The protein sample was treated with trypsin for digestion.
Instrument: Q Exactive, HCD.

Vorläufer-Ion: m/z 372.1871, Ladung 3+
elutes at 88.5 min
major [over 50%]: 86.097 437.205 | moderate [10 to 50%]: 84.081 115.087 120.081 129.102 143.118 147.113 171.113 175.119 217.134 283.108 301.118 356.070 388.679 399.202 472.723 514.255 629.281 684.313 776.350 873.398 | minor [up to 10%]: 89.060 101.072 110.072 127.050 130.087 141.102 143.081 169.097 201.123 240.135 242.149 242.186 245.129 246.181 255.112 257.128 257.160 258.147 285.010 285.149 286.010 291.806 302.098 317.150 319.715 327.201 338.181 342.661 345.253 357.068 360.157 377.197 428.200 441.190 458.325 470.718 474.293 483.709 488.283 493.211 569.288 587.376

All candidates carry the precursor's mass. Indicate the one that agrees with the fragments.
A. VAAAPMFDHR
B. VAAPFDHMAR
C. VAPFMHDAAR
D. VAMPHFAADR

B, VAAPFDHMAR.

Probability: 99%
Assignments:
- 175.119: y1
- 377.197: y3
- 514.255: y4
- 629.281: y5
- 776.350: y6
- 388.679: y6^2
- 873.398: y7
- 437.205: y7^2
- 291.806: y7^3
- 472.723: y8^2
- 171.113: b2
- 242.149: b3
- 470.718: b9^2
- 428.200: y7-H2O^2
- 143.118: a2
- 115.087: internal AA-CO
- 141.102: internal AP-CO
- 143.081: internal AA
- 169.097: internal AP
- 217.134: internal PF-CO
- 240.135: internal AAP
- 245.129: internal PF
- 360.157: internal PFD
- 110.072: immonium H
- 120.081: immonium F